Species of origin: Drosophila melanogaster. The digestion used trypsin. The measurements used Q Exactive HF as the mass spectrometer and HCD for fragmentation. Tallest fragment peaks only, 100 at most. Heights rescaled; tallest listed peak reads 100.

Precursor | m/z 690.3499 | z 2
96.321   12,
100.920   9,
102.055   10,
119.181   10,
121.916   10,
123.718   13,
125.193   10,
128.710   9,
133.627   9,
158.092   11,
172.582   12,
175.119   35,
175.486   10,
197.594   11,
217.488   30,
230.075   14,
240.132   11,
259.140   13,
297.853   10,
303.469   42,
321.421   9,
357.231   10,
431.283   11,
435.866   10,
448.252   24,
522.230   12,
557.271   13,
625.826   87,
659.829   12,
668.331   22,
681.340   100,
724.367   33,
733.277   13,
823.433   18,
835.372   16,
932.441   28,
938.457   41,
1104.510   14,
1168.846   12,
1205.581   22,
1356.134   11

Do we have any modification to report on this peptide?
No reportable modification.

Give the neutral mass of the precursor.
1378.685 Da, the result of (m/z minus 1.00728) times 2.

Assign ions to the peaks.
y1 +R at 175.12; y4 +TAT at 448.25; y6 +FE at 724.37; y7 +V at 823.43; y8 +D at 938.46; y11++ +GVR at 625.83; b5 at 557.27; b8 +VFE at 932.44; b11 +TAT at 1205.58; y1-NH3 at 158.09; y2-NH3 at 259.14; a1 at 102.06; parent-H2O++ at 681.34

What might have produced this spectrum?
EGVRDVFETATR [0.99]

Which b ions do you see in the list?
b5, b8 and b11.

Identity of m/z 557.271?
m/z 557.271 = b5; the first 5 residues (EGVRD), charge 1+.

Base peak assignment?
The ion parent-H2O++ accounts for m/z 681.340: the whole peptide after loss of water.

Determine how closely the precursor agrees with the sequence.
Calc. m/z 690.3493, error +0.8 ppm.